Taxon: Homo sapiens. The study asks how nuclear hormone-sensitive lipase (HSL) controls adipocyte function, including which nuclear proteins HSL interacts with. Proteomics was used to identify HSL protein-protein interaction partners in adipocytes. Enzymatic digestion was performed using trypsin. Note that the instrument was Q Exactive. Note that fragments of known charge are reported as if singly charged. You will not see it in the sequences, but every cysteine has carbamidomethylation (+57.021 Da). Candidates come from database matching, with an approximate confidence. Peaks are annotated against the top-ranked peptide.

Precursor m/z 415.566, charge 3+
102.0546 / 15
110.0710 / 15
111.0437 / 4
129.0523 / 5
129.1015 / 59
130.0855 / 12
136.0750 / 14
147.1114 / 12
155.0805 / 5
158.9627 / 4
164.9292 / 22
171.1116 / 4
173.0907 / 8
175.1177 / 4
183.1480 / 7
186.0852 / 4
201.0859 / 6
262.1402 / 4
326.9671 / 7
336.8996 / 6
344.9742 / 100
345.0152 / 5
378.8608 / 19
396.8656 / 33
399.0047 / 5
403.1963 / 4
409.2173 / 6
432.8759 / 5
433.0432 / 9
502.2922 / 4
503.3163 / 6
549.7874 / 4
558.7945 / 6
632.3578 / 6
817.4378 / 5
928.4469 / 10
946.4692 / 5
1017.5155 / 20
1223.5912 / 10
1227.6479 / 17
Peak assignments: 147.1114 -> y_1, 262.1402 -> y_2, 503.3163 -> y_4, 632.3578 -> y_5, 817.4378 -> y_7, 409.2173 -> y_7 2+, 946.4692 -> y_8, 1017.5155 -> y_9, 558.7945 -> y_10 2+, 549.7874 -> b_10 2+, 129.1015 -> y_1-H2O, 130.0855 -> y_1-NH3, 102.0546 -> imm(E)
Suggested sequence: KVAEGQELKDK 99%
Chemical formula: C53H93N15O19; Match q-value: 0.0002; Organism: Homo sapiens; Observed mass: 1243.676 Da; Order not shown by the fragments: G5-Q6, L8-K9